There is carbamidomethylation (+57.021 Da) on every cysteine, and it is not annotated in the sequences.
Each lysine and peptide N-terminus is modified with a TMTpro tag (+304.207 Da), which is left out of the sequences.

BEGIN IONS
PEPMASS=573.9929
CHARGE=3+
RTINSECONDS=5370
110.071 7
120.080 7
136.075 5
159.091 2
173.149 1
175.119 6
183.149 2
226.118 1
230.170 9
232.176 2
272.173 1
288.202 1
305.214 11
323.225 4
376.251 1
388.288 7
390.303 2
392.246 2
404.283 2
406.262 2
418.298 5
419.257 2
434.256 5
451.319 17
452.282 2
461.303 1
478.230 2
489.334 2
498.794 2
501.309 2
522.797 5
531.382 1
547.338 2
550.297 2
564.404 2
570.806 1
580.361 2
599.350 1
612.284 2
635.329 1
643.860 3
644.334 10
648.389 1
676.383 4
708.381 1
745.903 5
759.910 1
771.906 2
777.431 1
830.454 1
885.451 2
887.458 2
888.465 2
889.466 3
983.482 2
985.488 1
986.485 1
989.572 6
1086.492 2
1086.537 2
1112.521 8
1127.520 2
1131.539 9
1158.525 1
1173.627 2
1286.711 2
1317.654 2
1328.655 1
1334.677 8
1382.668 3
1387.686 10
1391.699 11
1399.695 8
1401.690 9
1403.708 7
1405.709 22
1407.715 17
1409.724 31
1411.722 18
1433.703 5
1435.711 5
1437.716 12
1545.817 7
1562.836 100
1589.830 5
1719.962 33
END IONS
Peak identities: 451.319 y1; 580.361 y2; 830.454 y4; 522.797 y6^2+; 1173.627 y7; 1286.711 y8; 643.860 y8^2+; 434.256 b1; 547.338 b2; 676.383 b3; 777.431 b4; 406.262 a1; 648.389 a3; 1719.962 precursor; 305.214 tag ion
Interpretation: EIETLVEEK plus a sodium ion in place of a proton (+21.982 Da), site not determined [about even]
Precursor neutral mass: 1718.957 Da

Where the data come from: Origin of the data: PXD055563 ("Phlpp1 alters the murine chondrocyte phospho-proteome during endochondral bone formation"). Material from Mus musculus was analysed. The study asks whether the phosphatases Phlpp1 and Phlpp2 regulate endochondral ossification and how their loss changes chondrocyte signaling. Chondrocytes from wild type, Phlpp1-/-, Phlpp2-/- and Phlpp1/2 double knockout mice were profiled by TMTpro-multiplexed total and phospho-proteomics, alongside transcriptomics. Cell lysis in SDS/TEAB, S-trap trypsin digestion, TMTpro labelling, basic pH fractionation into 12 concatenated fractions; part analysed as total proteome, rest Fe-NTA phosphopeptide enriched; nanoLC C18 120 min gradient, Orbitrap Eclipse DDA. Conditions of this sample: material: chondrocytes; extract: total protein (unenriched); fraction: 05. Enzyme: trypsin.